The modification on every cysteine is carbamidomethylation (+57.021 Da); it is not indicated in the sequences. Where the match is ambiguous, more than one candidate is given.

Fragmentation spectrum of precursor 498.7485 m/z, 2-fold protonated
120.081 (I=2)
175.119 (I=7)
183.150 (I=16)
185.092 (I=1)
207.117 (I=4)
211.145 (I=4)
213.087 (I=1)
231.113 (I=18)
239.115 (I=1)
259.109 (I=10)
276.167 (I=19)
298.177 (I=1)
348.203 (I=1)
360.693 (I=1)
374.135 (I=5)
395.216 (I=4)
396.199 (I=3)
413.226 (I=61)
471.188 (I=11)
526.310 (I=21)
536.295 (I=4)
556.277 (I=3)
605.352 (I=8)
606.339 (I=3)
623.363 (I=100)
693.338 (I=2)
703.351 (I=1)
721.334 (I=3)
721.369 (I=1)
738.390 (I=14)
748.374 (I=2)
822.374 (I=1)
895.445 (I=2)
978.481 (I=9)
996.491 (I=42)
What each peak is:
120.081 immonium F
175.119 y1
183.150 internal PI-28
185.092 internal DP-28
211.145 internal PI
213.087 internal DP
231.113 a2
239.115 internal HT
259.109 b2
276.167 y2
348.203 internal PIH
360.693 y6-18(2+)
374.135 b3
395.216 y3-18
396.199 y3-17
413.226 y3
471.188 b4
526.310 y4
605.352 y5-18
606.339 y5-17
623.363 y5
693.338 a6
721.334 b6
721.369 y6-17
738.390 y6
822.374 b7
996.491 precursor
Ranking:
1) [Gln->pyro-Glu]-QFDPIHTR, probability 99%
Mods: cyclisation to pyroglutamate on the N-terminus
Calculated mass: 995.4825 Da
Precursor mass error: -0.0 ppm
Share of listed intensity explained: 93%
Bonds covered: 6 of 7
Organism: Trichoplusia ni

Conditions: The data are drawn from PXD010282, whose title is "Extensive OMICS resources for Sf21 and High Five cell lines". Species in the dataset: Spodoptera frugiperda and Trichoplusia ni. Recorded for this sample: strain: High Five; material: cells; extract: tryptic peptides, high pH reversed-phase prefractionated; method: MaxQuant Andromeda peak list, HCD FTMS. Digestion: trypsin. Fragment m/z values are singly charged equivalents where a charge could be assigned, and as recorded otherwise.